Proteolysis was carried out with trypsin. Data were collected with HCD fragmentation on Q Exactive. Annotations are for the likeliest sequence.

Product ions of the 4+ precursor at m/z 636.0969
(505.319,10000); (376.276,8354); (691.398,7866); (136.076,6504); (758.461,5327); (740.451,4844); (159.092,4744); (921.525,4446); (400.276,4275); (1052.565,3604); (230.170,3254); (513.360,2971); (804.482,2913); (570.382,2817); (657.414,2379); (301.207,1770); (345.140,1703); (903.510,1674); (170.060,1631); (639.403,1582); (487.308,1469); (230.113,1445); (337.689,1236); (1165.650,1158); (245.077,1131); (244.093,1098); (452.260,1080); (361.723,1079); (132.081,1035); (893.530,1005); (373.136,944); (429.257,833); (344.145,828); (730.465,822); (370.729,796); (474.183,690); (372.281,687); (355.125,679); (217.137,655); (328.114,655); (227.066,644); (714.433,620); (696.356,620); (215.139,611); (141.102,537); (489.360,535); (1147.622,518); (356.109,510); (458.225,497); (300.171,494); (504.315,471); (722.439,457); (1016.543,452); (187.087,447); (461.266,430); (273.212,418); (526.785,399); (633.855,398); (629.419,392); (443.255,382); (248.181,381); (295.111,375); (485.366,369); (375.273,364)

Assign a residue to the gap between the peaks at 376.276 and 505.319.
The gap is 129.043, which matches glutamate (E), residue mass 129.043.

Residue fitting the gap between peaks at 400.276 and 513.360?
The separation is 113.084, consistent with leucine or isoleucine (L/I) at residue mass 113.084.

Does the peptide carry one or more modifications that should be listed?
Yes. To report: a TMT 6/10/11-plex tag on the N-terminus and a TMT 6/10/11-plex tag on K18.

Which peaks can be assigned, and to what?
{"y_1 +K(+229.16)": 376.276, "y_2 +E": 505.319, "y_3 +W": 691.398, "y_4 +L": 804.482, "y_7 +DEV": 1147.622, "b_1 +(+229.16)-A": 301.207, "b_2 +V": 400.276, "b_3 +I": 513.360, "b_4 +G": 570.382, "b_5 +S": 657.414, "b_6 +T": 758.461, "b_7 +Y": 921.525, "b_8 +M": 1052.565, "b_9 +L": 1165.650, "y_2-H2O": 487.308, "y_3-NH3 2+": 337.689, "b_5-H2O": 639.403, "b_6-H2O": 740.451, "b_7-H2O": 903.510, "a_1": 273.212, "a_2": 372.281, "a_3": 485.366, "a_5": 629.419, "a_6": 730.465, "a_7": 893.530, "int LT": 215.139, "int DE-H2O": 227.066, "int TQ": 230.113, "int QD": 244.093, "int DE": 245.077, "int YM": 295.111, "int LW": 300.171, "int DEV": 344.145, "int TQD": 345.140, "int QDE-H2O": 355.125, "int QDE": 373.136, "int LTQD": 458.225, "int TQDE": 474.183, "Y immonium": 136.076, "W immonium": 159.092, "tag ion": 230.170}

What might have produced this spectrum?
{"(+229.16)-AVIGSTYMLTQDEVLWEK(+229.16)": "secure, 99%"}

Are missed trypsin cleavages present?
The peptide contains none.

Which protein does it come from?
Major vault protein (MVP, Q14764), residues 400 to 417.